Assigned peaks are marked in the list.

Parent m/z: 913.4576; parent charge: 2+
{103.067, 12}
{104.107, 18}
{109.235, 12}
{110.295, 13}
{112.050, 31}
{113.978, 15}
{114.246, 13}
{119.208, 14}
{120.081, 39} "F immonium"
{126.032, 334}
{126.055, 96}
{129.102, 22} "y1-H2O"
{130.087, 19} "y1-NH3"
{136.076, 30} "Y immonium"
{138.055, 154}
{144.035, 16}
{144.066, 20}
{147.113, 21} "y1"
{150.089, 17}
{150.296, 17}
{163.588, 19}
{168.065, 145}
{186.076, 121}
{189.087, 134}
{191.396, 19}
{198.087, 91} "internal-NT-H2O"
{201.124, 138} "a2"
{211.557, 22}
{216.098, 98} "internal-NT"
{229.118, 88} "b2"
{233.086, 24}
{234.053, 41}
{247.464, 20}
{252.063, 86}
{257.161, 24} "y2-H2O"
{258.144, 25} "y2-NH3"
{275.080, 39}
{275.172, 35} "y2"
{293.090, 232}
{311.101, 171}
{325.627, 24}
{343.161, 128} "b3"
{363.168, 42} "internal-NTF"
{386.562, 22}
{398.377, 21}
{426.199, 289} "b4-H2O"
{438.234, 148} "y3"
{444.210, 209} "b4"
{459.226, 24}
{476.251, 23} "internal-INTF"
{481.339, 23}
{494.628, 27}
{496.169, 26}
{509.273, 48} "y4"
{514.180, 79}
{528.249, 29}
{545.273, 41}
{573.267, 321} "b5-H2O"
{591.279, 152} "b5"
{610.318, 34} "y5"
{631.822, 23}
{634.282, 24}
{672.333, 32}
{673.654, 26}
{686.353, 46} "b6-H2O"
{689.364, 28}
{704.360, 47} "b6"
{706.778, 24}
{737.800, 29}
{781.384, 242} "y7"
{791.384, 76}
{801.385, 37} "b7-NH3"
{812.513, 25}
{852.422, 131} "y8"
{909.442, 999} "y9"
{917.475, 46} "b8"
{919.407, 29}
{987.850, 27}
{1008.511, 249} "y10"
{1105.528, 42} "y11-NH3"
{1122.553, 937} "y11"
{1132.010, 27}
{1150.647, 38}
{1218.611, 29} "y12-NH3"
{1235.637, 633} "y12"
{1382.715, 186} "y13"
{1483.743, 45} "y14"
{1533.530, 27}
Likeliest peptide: DINTFINVGAGNTAYQK (prob. 99%)
Modifications: none | Chemical formula: C80H124N22O27 | Theoretical neutral mass: 1824.9006 Da | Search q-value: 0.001 | Residues the ladder does not order: D1-I2, G11-N12

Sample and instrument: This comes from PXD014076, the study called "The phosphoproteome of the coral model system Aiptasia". The sample was sourced from Exaiptasia diaphana. Recorded for this sample: material: whole anemones; extract: TiO2 phosphopeptide enrichment after high pH fractionation. The protease here was trypsin. Multiply charged fragments may be listed at their singly charged m/z, since the data were charge-deconvoluted.